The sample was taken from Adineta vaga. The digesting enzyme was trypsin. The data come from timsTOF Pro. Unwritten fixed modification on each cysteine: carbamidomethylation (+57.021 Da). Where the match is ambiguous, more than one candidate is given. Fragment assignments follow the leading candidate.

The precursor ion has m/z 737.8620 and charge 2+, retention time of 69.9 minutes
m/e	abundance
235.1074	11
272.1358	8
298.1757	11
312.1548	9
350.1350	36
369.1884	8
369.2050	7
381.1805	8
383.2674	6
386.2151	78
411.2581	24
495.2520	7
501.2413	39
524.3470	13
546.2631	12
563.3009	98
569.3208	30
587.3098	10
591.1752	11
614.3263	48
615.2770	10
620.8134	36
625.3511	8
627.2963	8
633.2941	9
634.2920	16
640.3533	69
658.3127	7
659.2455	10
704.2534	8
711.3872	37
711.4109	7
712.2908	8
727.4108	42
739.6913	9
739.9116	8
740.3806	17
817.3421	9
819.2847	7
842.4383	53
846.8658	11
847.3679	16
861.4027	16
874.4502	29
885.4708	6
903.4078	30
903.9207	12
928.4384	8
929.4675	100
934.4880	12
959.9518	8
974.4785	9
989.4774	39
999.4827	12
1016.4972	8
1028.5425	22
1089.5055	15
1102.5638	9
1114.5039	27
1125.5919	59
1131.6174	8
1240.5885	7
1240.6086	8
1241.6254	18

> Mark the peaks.
mz,ion
386.2151,y3
501.2413,y4
614.3263,y5
727.4108,y6
842.4383,y7
929.4675,y8
1028.5425,y9
1125.5919,y10
563.3009,y10++
1240.6086,y11
620.8134,y11++
235.1074,b2
350.1350,b3
546.2631,b5
633.2941,b6
861.4027,b8
974.4785,b9
1089.5055,b10
272.1358,y2-NH3
369.1884,y3-NH3
615.2770,b6-H2O
312.1548,internal DPV

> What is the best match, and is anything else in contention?
YADPVSDLLDPNR (prob. 0.99)

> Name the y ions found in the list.
y3, y4, y5, y6, y7, y8, y9, y10 and y11.

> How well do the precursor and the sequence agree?
m/z calculated: 737.8623. Resulting error: -0.4 ppm.

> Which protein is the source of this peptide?
protein-serine/threonine phosphatase (EDS130_LOCUS19038, A0A814MQE7, Adineta ricciae), residues 184 to 196 (other genes whose proteins hold it: 1).

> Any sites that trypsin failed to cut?
None.